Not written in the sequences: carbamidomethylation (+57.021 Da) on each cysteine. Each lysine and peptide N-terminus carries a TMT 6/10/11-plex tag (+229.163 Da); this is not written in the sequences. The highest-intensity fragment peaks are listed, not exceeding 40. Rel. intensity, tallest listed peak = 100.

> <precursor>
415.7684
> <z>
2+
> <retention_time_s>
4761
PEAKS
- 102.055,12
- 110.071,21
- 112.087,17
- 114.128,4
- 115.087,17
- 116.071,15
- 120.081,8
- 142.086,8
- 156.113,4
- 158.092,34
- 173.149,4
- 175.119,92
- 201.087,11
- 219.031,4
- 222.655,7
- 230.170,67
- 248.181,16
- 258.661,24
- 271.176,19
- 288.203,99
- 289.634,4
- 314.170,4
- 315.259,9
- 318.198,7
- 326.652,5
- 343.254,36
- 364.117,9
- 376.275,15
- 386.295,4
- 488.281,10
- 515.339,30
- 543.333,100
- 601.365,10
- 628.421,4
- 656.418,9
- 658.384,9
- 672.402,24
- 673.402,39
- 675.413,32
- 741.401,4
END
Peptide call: unknown
Precursor neutral mass: 829.522 Da

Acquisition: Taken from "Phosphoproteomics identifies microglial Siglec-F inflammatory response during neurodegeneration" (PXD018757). This sample is of Mus musculus origin. Recorded for this sample: method: TMT labelled, phosphopeptide enrichment, LC-MS/MS. Cleaved with trypsin. MS2 fragmentation method: HCD.